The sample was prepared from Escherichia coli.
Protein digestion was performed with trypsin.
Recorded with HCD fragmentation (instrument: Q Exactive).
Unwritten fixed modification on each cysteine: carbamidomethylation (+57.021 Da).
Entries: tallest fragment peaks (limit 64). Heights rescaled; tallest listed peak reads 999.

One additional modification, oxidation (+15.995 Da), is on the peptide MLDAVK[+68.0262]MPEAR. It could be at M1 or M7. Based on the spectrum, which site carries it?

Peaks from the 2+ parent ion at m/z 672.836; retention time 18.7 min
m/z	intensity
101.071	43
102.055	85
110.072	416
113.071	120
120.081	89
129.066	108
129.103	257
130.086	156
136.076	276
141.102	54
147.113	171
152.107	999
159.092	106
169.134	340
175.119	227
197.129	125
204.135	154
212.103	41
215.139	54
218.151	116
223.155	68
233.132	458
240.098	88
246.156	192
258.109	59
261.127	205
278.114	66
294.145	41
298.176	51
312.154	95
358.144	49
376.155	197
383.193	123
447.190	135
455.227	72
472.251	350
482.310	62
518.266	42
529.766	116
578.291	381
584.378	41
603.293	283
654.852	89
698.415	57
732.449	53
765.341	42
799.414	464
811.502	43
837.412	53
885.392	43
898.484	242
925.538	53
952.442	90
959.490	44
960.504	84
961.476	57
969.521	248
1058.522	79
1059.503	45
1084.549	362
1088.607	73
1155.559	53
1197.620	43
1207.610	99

For y5 at 603.293, y6 at 799.414 and y9 at 1084.549, M1 gives a match and placement on M7 gives none. Answer: M1 (M[+15.9949]LDAVK[+68.0262]MPEAR).

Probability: 99%
Fragment matches:
E immonium 102.055
y1 175.119
b2-CH4SO 197.129
a2 233.132
y2 246.156
b2 261.127
b3-CH4SO 312.154
b3-H2O 358.144
b3 376.155
b4-CH4SO 383.193
b4 447.190
y4-NH3 455.227
y4 472.251
y5 603.293
y6 799.414
y7 898.484
y8 969.521
y9 1084.549
y10 1197.620